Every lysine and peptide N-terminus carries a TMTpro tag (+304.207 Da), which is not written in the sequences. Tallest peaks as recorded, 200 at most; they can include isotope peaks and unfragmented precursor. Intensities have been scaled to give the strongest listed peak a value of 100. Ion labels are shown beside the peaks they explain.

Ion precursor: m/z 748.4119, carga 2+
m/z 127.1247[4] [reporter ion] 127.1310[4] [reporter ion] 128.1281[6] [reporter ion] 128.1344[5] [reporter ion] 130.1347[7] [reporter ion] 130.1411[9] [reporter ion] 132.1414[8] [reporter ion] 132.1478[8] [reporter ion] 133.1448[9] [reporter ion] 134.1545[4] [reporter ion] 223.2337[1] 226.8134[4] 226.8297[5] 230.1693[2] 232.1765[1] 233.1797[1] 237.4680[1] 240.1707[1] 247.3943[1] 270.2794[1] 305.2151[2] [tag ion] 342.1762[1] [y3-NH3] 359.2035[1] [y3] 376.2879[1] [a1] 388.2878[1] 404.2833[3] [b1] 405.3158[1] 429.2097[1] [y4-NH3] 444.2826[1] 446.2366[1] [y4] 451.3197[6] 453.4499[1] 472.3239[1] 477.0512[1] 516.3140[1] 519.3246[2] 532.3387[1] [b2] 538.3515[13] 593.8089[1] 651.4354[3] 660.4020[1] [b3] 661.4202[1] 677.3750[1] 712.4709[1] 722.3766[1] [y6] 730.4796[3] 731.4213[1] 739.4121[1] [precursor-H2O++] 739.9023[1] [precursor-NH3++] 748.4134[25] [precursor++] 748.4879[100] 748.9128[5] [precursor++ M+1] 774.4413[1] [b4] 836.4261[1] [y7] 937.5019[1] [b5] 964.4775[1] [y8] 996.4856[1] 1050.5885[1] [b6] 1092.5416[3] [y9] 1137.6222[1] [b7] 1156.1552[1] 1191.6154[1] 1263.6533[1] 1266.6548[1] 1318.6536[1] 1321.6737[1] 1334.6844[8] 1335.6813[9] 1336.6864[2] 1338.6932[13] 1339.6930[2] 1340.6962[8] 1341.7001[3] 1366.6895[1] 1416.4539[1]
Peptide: VQQNYLSPSR (prob. 99%)
Molecular formula: C59[13C]7H107N17[15N]2O20 | Explained intensity: 36% | Bond coverage: 7 of 9 | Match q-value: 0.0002 | Precursor neutral mass: 1494.809 Da | Residues the ladder does not order: P8-R10

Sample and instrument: organism=Bdellovibrio bacteriovorus HD100. Conditions of this sample: strain: HD100 and K-12 MG1655; material: cell pellet; genotype: wild type; medium: Ca/HEPES buffer. Digestion enzyme: trypsin. Note that the instrument was Orbitrap Fusion Lumos.